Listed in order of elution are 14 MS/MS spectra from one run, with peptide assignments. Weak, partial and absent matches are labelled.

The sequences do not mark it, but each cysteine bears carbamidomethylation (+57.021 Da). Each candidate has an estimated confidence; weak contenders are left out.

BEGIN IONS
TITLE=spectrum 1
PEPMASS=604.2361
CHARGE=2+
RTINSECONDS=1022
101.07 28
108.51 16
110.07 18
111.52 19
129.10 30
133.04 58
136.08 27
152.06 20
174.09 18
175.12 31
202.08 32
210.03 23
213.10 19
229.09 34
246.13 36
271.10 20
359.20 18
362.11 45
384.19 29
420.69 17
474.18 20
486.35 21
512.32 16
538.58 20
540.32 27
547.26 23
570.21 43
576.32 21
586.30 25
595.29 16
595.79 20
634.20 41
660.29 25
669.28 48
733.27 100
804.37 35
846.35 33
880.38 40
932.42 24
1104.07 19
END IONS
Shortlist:
1) NSCIVCNM[Oxidation]GH: very strong
Formula: C45H74N16O17S3
Calculated mass: 1206.4580 Da
Order not fixed by the main ion series: N1-S2, N7-M8, G9-H10
Ion assignments: 110.07 imm(H); 133.04 imm(C(cam)); 174.09 a2; 202.08 b2; 213.10 y2; 362.11 b3; 474.18 y4; 570.21 y5-CH4SO; 634.20 y5; 669.28 y6-CH4SO; 733.27 y6; 846.35 y7

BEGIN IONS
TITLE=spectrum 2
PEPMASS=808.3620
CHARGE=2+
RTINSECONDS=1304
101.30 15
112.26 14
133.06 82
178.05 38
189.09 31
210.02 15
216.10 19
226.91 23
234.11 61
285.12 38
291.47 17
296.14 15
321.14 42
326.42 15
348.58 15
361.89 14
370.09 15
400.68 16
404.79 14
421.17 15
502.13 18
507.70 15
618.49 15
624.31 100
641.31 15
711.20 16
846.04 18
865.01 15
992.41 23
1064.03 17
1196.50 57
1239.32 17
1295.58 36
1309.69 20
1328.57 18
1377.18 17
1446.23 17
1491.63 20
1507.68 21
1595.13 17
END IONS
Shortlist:
1) SAHSLQPSSGDEVSTN: strong
Formula: C64H102N20O29
Calculated mass: 1614.7122 Da
Order not fixed by the main ion series: S1-H3, S4-Q6, P7-E12
Ion assignments: 133.06 y1; 189.09 internal-ST; 216.10 y2-H2O; 234.11 y2; 296.14 b3; 321.14 y3; 624.31 b6; 992.41 y10; 1196.50 b12; 1295.58 b13

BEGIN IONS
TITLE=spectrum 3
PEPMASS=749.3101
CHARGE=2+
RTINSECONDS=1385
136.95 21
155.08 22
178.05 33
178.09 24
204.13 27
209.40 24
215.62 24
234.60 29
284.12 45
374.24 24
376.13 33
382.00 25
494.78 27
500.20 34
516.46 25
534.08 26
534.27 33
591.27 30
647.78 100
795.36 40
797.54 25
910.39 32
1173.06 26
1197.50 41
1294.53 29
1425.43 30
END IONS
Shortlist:
1) DSPGETDGFGNSEGK as its M+1 isotope: strong
Formula: C60H89N17O28
Calculated mass: 1495.6063 Da
Order not fixed by the main ion series: D1-S2, G4-T6, G8-F9, G10-E13, G14-K15
Ion assignments: 204.13 y2; 284.12 internal-PGE; 500.20 internal-PGETD; 591.27 y6; 647.78 y13^2; 795.36 y8; 910.39 y9; 1197.50 y12; 1294.53 y13

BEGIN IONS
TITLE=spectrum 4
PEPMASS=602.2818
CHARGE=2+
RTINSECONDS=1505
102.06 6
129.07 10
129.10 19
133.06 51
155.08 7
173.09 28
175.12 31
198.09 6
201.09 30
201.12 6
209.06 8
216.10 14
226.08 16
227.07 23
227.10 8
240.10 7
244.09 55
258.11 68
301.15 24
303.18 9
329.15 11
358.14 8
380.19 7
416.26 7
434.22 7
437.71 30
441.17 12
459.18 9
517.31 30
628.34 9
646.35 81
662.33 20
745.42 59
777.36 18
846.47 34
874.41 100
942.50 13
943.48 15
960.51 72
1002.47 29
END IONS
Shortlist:
1) AEGAPDEVVCR as its M+1 isotope: very strong
Formula: C48H79N15O19S
Calculated mass: 1201.5397 Da
Order not fixed by the main ion series: A1-E2, E7-V8, V9-C10
Ion assignments: 102.06 imm(E); 173.09 a2; 175.12 y1; 201.09 b2; 240.10 b3-H2O; 258.11 b3; 301.15 a4; 329.15 b4; 434.22 y3; 437.71 y7^2; 662.33 y5; 777.36 y6; 874.41 y7; 1002.47 y9

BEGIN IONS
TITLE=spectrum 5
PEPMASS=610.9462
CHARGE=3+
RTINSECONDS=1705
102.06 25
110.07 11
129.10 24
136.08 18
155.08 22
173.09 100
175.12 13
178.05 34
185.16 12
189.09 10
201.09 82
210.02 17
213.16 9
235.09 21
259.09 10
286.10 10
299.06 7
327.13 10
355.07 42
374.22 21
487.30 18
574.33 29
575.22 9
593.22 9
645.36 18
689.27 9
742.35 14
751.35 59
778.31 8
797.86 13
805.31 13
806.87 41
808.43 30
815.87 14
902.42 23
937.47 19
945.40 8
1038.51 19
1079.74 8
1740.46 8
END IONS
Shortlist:
1) AEEPNDHTEYASIQAR: very strong
Formula: C76H115N23O30
Calculated mass: 1829.8180 Da
Order not fixed by the main ion series: A1-E2, P4-H7, Q14-A15
Ion assignments: 102.06 imm(E); 110.07 imm(H); 136.08 imm(Y); 173.09 a2; 175.12 y1; 201.09 b2; 259.09 internal-EE; 327.13 internal-PND; 374.22 y3; 487.30 y4; 574.33 y5; 645.36 y6; 742.35 y13-H2O^2; 751.35 y13^2; 806.87 y14-H2O^2; 808.43 y7; 815.87 y14^2; 937.47 y8; 1038.51 y9

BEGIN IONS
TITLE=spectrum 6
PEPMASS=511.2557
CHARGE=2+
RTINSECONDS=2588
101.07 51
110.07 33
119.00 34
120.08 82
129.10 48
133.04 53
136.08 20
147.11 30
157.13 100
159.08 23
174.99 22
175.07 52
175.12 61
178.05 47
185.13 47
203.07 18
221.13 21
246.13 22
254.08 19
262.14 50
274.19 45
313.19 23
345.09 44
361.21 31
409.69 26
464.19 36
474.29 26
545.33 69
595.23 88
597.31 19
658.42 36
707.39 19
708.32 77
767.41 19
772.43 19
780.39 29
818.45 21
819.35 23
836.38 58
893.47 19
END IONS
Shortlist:
1) DSCLALVDK as its M+1 isotope: very strong
Formula: C42H73N11O16S
Calculated mass: 1019.4957 Da
Order not fixed by the main ion series: D1-S2
Ion assignments: 129.10 y1-H2O; 133.04 imm(C(cam)); 147.11 y1; 175.07 a2; 203.07 b2; 262.14 y2; 345.09 b3-H2O; 361.21 y3; 474.29 y4; 545.33 y5; 658.42 y6; 818.45 y7

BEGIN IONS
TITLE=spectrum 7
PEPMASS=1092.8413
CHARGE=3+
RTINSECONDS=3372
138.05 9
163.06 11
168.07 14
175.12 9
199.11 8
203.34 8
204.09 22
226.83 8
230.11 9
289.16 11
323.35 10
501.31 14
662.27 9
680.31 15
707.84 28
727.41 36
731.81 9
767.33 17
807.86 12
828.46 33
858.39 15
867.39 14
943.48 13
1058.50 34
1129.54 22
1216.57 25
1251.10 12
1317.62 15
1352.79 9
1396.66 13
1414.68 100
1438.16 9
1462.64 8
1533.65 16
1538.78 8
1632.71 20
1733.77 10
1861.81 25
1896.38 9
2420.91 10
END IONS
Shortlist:
1) VDGETASDSESRVEAVTQPTSADDTPEVLNR as its M+1 isotope: very strong
Formula: C132H215N39O58
Calculated mass: 3274.5073 Da
Order not fixed by the main ion series: V1-E4, T5-D8, S9-E14, P26-E27, V28-L29
Ion assignments: 175.12 y1; 199.11 internal-PT; 230.11 internal-TQ; 289.16 y2; 501.31 y4; 707.84 y13^2; 727.41 y6; 731.81 b14^2; 767.33 b15^2; 807.86 b16-H2O^2; 828.46 y7; 858.39 b17-H2O^2; 867.39 b17^2; 943.48 y8; 1058.50 y9; 1129.54 y10; 1216.57 y11; 1251.10 y23^2; 1317.62 y12; 1396.66 y13-H2O; 1414.68 y13; 1438.16 y27^2; 1462.64 b14; 1533.65 b15; 1632.71 b16; 1733.77 b17; 1861.81 b18

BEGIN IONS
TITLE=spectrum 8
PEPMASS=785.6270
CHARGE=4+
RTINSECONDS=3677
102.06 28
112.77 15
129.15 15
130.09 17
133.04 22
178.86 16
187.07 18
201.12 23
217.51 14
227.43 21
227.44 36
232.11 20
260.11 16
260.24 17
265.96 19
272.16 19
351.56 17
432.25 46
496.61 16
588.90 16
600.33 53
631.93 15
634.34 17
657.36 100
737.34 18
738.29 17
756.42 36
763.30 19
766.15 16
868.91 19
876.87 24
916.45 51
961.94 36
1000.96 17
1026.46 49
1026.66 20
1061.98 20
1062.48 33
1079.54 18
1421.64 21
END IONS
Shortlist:
1) TVAVHSDVDASSVHVTMADEAVCVGPAPTSK as its M+2 isotope: strong
Formula: C131H213N37O48S2
Calculated mass: 3136.4805 Da
Order not fixed by the main ion series: T1-V2, V4-M17, A18-D19, P26-A27, P28-K31
Ion assignments: 102.06 imm(E); 130.09 y1-NH3; 133.04 imm(C(cam)); 187.07 internal-DA; 201.12 b2; 232.11 internal-VC-CO; 260.11 internal-VC; 272.16 b3; 432.25 y4; 600.33 y6; 657.36 y7; 756.42 y8; 868.91 b17^2; 916.45 y9; 961.94 b19^2; 1026.46 b20^2; 1061.98 b21^2; 1062.48 b21^2 isotope

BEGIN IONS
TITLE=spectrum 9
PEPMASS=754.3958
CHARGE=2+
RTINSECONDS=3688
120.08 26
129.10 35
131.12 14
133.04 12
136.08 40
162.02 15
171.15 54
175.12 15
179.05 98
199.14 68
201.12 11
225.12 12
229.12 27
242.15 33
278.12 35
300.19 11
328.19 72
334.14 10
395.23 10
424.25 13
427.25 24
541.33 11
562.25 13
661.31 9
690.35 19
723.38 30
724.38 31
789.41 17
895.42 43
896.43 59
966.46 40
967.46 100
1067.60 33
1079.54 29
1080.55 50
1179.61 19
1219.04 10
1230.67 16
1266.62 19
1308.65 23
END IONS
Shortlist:
1) LQSLVKPSVDYVC: very strong
Formula: C67H110N16O21S
Calculated mass: 1506.7752 Da
Order not fixed by the main ion series: L1-Q2, L4-V5, K6-S8, V9-D10
Ion assignments: 133.04 imm(C(cam)); 136.08 imm(Y); 179.05 y1; 225.12 b2-NH3; 242.15 b2; 278.12 y2; 300.19 internal-SLV; 424.25 b4-H2O; 427.25 b8^2; 541.33 b5; 562.25 internal-PSVDY; 661.31 internal-PSVDYV; 1067.60 b10; 1179.61 y10; 1230.67 b11; 1266.62 y11

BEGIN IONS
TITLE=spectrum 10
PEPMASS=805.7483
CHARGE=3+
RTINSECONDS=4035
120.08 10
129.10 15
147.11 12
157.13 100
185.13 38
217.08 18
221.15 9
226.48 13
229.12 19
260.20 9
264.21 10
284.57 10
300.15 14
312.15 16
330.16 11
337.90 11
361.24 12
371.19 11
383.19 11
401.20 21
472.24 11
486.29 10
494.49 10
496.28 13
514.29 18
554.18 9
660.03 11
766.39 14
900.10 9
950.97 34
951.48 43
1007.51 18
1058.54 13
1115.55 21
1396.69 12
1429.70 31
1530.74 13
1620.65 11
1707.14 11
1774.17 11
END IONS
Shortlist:
1) ALDTLLEQTPKEDDEQQVTIK as its M+1 isotope: strong
Formula: C103H172N26O40
Calculated mass: 2413.2224 Da
Order not fixed by the main ion series: A1-L2, L6-Q8, P10-V18
Ion assignments: 129.10 y1-H2O; 147.11 y1; 157.13 a2; 185.13 b2; 217.08 internal-DT; 229.12 internal-LD; 260.20 y2; 300.15 b3; 312.15 internal-LDT-H2O; 330.16 internal-LDT; 361.24 y3; 371.19 internal-LEQ; 383.19 b4-H2O; 401.20 b4; 472.24 y8-NH3^2; 486.29 a5; 496.28 b5-H2O; 514.29 b5; 950.97 y16^2; 951.48 y16^2 isotope; 1007.51 y17^2; 1115.55 y19^2; 1429.70 y12; 1530.74 y13

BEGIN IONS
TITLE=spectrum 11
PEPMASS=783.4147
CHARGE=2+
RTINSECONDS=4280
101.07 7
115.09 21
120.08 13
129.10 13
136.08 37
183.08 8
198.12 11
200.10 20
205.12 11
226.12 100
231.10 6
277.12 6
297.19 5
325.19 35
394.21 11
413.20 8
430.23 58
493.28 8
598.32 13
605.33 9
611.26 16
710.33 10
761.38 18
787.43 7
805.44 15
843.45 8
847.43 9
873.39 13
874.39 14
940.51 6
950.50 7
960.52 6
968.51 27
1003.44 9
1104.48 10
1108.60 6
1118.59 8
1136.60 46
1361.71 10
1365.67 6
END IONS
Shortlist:
1) SKLEFSIYPAPQVS: strong
Formula: C73H112N16O22
Calculated mass: 1564.8137 Da
Order not fixed by the main ion series: S1-F5, S6-I7, P9-A10, P11-Q12, V13-S14
Ion assignments: 101.07 imm(Q); 120.08 imm(F); 136.08 imm(Y); 198.12 b2-H2O; 205.12 y2; 226.12 internal-PQ; 277.12 internal-EF; 325.19 internal-PQV; 394.21 internal-PAPQ; 413.20 y4-NH3; 430.23 y4; 493.28 internal-PAPQV; 598.32 y6; 605.33 b5; 761.38 y7; 787.43 b7-H2O; 805.44 b7; 940.51 a8; 950.50 b8-H2O; 968.51 b8; 1108.60 a10; 1118.59 b10-H2O; 1136.60 b10; 1361.71 b12

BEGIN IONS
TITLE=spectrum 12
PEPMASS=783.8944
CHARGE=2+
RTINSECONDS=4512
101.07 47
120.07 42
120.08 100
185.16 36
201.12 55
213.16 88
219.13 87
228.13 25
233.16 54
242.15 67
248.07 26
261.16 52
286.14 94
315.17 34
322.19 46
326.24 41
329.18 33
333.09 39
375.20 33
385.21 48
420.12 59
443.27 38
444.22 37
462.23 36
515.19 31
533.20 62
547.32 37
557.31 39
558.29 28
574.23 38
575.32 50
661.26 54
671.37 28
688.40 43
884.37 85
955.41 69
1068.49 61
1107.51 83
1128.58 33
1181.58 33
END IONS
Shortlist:
1) ADVVILAGMVCDFR as its M+1 isotope: strong
Formula: C68H112N18O20S2
Calculated mass: 1564.7742 Da
Order not fixed by the main ion series: A1-V3, G8-D12, F13-R14
Ion assignments: 120.08 imm(F); 242.15 internal-LAG; 286.14 b3; 322.19 y2; 326.24 internal-VIL; 385.21 b4; 884.37 y7; 955.41 y8; 1068.49 y9; 1181.58 y10

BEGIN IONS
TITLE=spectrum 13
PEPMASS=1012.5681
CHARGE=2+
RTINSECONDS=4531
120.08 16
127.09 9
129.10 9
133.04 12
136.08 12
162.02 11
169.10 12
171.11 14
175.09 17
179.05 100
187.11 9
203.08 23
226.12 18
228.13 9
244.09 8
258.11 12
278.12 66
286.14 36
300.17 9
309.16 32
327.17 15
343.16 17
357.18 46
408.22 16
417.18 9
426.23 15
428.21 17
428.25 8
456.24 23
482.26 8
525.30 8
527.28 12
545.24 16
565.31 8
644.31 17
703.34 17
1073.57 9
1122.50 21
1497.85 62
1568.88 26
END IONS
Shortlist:
1) ADVAVAPLTITLVREEVID: strong
Formula: C90H154N22O30
Calculated mass: 2023.1201 Da
Order not fixed by the main ion series: A1-V3, P7-I10, T11-D19
Ion assignments: 286.14 b3; 357.18 b4; 428.25 a5; 456.24 b5; 527.28 b6; 1073.57 y9; 1497.85 y13; 1568.88 y14

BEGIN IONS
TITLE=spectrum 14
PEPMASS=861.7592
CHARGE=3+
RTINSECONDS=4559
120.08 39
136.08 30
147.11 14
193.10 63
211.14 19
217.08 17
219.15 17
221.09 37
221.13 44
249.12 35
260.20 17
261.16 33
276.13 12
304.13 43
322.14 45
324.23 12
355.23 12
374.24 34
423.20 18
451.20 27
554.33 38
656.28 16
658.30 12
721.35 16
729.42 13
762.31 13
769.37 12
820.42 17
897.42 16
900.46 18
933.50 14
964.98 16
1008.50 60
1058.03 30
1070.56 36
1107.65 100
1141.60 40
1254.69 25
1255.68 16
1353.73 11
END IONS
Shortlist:
1) IPLIPSTPEEMSEM[Oxidation]LQLCSYAR as its M+2 isotope: weak
2) IPLIPSTPEEM[Oxidation]SEMLQLCSYAR as its M+2 isotope: very weak
Ion assignments for the leading candidate: 136.08 imm(Y); 211.14 b2; 324.23 b3; 656.28 y5; 769.37 y6; 897.42 y7

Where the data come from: Derived from Sus scrofa domesticus. Native AMPA receptor complexes were purified from pig cerebellar synaptosomes with a GluA4-selective nanobody and analysed by label-free semi-quantitative proteomics to define core subunit and auxiliary subunit (TARP) composition. Triplicate purifications compared digitonin solubilisation, solubilisation with LMNG, and digitonin solubilisation after immunodepletion of GluA2. Sample conditions: material: cerebellar synaptosome AMPA receptor complexes; treatment: GluA4 nanobody (Nb74) pull-down. Protein cleavage by trypsin. Which instrument and fragmentation? Q Exactive Plus and HCD.